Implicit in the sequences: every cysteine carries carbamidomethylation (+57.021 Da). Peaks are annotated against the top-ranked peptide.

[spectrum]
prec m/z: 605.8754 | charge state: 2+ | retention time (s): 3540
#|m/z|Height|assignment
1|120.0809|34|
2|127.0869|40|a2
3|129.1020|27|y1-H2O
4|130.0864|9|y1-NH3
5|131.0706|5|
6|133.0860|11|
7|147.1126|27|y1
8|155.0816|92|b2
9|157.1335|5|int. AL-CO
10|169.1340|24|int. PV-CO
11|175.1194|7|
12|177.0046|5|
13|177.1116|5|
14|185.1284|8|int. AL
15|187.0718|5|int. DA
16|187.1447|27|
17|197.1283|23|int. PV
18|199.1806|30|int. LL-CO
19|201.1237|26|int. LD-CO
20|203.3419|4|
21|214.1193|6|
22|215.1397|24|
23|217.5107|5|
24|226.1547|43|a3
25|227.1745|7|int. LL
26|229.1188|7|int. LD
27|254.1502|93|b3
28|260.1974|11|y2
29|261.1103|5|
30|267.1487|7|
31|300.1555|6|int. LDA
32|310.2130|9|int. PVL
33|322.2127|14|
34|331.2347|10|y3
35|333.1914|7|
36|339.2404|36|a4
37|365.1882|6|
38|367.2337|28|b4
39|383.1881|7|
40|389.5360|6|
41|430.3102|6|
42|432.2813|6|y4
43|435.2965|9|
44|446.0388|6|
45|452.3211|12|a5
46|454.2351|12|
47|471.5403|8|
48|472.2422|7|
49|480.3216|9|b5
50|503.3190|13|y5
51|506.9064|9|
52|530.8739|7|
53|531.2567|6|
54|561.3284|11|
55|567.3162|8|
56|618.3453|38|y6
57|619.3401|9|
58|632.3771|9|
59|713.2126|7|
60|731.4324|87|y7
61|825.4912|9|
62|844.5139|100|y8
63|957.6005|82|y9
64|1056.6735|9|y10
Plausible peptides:
* GPVLLLDATALK (confident)
Precursor mass error: +2.5 ppm | Species: Homo sapiens | Residues whose order the peaks leave open: G1-P2

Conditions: The sample was obtained from Homo sapiens. Fragmentation: HCD.